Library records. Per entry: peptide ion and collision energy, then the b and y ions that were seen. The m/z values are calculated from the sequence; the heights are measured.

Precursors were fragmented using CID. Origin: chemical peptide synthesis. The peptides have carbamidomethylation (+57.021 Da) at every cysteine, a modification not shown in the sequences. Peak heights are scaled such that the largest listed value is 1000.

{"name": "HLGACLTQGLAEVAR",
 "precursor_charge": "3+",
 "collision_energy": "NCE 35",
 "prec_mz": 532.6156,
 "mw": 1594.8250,
 "moz": [173.116,175.119,190.108,237.637,246.156,251.150,270.123,273.156,308.172,326.665,329.698,345.224,358.208,377.189,379.209,422.238,441.219,469.729,472.762,474.267,526.271,539.240,545.304,561.790,609.319,626.311,644.838,652.324,658.388,673.348,675.845,711.364,715.410,753.371,843.468,881.430,938.451,944.516,1051.535,1057.600,1122.572,1251.615],
 "intensity": [78,93,3,8,193,38,80,40,11,71,71,263,112,614,27,267,146,431,107,639,258,80,1000,863,27,432,21,282,188,23,581,471,674,155,224,64,122,30,29,3,6,3],
 "annotation": ["y3²⁺","y1","b4²⁺","y4²⁺","y2","b2","b5²⁺","y5²⁺","b3","b6²⁺","y6²⁺","y3","y7²⁺","b7²⁺","b4","y8²⁺","b8²⁺","b9²⁺","y9²⁺","y4","b10²⁺","b5","y5","b11²⁺","y11²⁺","b12²⁺","y12²⁺","b6","y6","y13²⁺","b13²⁺","b14²⁺","y7","b7","y8","b8","b9","y9","b10","y10","b11","b12"]}

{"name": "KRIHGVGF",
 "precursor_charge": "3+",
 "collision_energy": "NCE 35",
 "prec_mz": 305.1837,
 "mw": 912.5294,
 "moz": [143.105,166.086,223.108,268.177,296.688,315.174,322.176,346.222,374.732,379.198,393.224,535.346,592.368],
 "intensity": [1,170,77,29,17,1,1,171,1000,6,2,1,2],
 "annotation": ["b2²⁺","y1","y2","b4²⁺","b5²⁺","y6²⁺","y3","b6²⁺","b7²⁺","y4","y7²⁺","b4","b5"]}

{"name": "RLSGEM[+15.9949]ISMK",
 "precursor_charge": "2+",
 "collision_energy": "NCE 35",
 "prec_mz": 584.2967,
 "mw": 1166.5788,
 "moz": [270.192,272.148,278.153,313.156,345.666,357.224,365.185,377.677,402.208,406.188,414.246,445.724,449.704,478.269,506.246,511.244,543.289,625.305,690.324,754.347,803.408,811.369,890.440,898.401,1011.485,1021.481],
 "intensity": [38,9,213,2,73,33,324,9,44,5,99,276,16,109,11,49,1000,173,282,12,394,25,572,65,97,677],
 "annotation": ["b2","b5²⁺","y2","y5²⁺","b6²⁺","b3","y3","y6²⁺","b7²⁺","y7²⁺","b4","b8²⁺","y8²⁺","y4","y9²⁺","b9²⁺","b5","y5","b6","y6","b7","y7","b8","y8","y9","b9"]}